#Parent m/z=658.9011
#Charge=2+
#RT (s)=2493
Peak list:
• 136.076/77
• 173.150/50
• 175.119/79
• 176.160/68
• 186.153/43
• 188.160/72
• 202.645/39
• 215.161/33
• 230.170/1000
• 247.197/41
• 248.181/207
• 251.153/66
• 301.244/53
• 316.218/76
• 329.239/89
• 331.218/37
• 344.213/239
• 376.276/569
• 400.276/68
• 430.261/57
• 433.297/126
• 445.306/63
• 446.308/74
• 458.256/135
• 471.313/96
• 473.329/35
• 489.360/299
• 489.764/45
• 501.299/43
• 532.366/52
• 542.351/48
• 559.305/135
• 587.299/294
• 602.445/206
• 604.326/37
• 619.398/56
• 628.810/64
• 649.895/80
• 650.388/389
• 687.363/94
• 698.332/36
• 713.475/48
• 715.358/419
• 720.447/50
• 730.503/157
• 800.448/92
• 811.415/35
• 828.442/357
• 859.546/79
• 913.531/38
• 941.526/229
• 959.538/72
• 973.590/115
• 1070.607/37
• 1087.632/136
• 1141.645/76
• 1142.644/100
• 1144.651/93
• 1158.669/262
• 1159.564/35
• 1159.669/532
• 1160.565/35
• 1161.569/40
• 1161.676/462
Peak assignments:
* 230.170 = whole tag
* 316.218 = a1
* 344.213 = b1
* 376.276 = y1
* 430.261 = a2
* 458.256 = b2
* 489.360 = y2
* 559.305 = a3
* 587.299 = b3
* 602.445 = y3
* 649.895 = precursor-H2O²⁺
* 650.388 = precursor-NH3²⁺
* 687.363 = a4
* 698.332 = b4-NH3
* 713.475 = y4-NH3
* 715.358 = b4
* 730.503 = y4
* 800.448 = a5
* 811.415 = b5-NH3
* 828.442 = b5
* 859.546 = y5
* 913.531 = a6
* 941.526 = b6
* 973.590 = y6
Possible identities:
  (tmt)-NNEQLLK(tmt) (prob. 99%)
Formula: C52[13C]8H103N13[15N]2O17; Monoisotopic mass: 1315.7865 Da; Precursor mass error: +0.8 ppm; Matched intensity: 58%; Taxon: Drosophila melanogaster; Residues whose order the peaks leave open: none

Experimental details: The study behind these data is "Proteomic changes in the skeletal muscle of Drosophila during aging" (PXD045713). Sample organism: Drosophila melanogaster. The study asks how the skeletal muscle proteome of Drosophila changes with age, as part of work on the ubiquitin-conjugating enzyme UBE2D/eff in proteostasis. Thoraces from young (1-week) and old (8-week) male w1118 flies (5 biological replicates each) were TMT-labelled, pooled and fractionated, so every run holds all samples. Proteins were digested with trypsin. Instrument = Orbitrap Fusion; fragmentation = HCD.